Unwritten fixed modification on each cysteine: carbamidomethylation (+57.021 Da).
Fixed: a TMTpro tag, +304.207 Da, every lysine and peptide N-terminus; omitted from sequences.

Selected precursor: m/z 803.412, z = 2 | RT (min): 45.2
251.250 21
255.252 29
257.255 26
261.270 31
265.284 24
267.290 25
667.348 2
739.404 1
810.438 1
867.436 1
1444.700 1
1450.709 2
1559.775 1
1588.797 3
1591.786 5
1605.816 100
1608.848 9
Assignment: ETCTACQK
Chance of being right: 0.90
Theoretical neutral mass: 1604.8148 Da
Intensity explained: 37%
Bonds covered: 2 of 7
Ion assignments: 739.404 y3; 810.438 y4; 867.436 b5; 667.348 a3; 1605.816 parent

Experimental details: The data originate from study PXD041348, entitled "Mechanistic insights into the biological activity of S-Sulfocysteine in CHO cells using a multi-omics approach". Biological source: Cricetulus griseus. Sample conditions: run type: fraction series; strain: CHO-K1 GS; material: cells; extract: tryptic peptides, high pH reversed-phase fraction; fraction: fraction 2. Digestion enzyme: trypsin. Instrument for these spectra: timsTOF Pro.